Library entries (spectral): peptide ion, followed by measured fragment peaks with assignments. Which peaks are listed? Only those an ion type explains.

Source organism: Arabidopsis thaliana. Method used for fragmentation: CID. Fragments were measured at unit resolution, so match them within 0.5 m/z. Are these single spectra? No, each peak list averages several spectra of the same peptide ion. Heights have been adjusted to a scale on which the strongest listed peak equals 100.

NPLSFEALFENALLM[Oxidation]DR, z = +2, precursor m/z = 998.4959
437.3	21	y3
550.4	56	y4
663.4	46	y5
848.7	70	y7
855.6	21	b8-NH3
872.7	31	b8
873.7	22	b8 13C
959.6	61	y8-H2O
1019.6	22	b9
1124.7	100	y9
1125.7	50	y9 13C
1237.9	43	y10
1308.9	36	y11
1310.0	37	y11 13C
1333.8	39	b12
1334.9	22	b12 13C
1438.0	26	y12
1447.0	35	b13
1448.0	39	b13 13C
1560.1	27	b14
1561.1	29	b14 13C
1585.0	24	y13
1672.1	19	y14
1707.1	21	b15
Confidence: firm